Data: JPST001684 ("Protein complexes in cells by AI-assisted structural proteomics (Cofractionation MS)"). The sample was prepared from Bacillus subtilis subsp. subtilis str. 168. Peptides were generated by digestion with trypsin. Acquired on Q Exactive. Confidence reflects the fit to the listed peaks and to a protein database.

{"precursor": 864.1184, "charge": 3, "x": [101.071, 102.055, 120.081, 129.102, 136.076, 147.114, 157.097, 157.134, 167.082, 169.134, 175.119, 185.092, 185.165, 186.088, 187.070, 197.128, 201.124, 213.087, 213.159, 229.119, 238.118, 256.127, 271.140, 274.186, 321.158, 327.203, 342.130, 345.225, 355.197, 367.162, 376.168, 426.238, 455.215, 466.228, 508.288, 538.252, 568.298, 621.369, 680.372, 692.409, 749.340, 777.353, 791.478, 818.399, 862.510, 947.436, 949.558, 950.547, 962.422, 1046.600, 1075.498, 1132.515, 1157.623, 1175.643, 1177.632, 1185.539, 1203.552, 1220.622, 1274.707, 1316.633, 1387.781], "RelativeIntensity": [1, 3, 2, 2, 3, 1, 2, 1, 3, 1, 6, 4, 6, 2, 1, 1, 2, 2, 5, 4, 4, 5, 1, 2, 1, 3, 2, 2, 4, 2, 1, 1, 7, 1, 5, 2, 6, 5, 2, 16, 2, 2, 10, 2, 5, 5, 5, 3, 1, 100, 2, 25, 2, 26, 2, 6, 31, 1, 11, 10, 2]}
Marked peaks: y10 (1046.600) | b11 (1203.552) | y11 (1175.643) | b10 (1132.515) | y6 (692.409) | y12 (1274.707) | b12 (1316.633) | y7 (791.478) | b4 (455.215) | b11-H2O (1185.539) | y1 (175.119) | b5 (568.298) | internal LV-CO (185.165) | b8 (947.436) | y8 (862.510) | y4 (508.288) | internal LV (213.159) | internal PSA (256.127) | y5 (621.369) | internal VE (229.119) | internal PSA-H2O (238.118) | internal PS (185.092) | internal PSAV (355.197) | imm(E) (102.055) | internal PS-H2O (167.082) | imm(Y) (136.076) | internal PS-CO (157.097) | y3 (345.225) | b7 (818.399) | internal LS (201.124) | b9 (1075.498) | y2 (274.186) | y11-H2O (1157.623) | y13 (1387.781) | internal PD (213.087) | internal PDE (342.130) | internal QG (186.088) | imm(Q) (101.071) | internal PSAVA (426.238)
First choice: LPDELSYEQGALVEPSAVALYAVR, probability 98%
Elemental formula: C117H184N28O38 | Matched intensity: 89% | Bond coverage: 18 of 23 | Source protein: (R,R)-butanediol dehydrogenase (bdhA, O34788) | Location: 139-162 | Species: Bacillus subtilis | Precursor neutral mass: 2589.333 Da | Order taken from the database: L1-E4, S6-Y7, P15-S16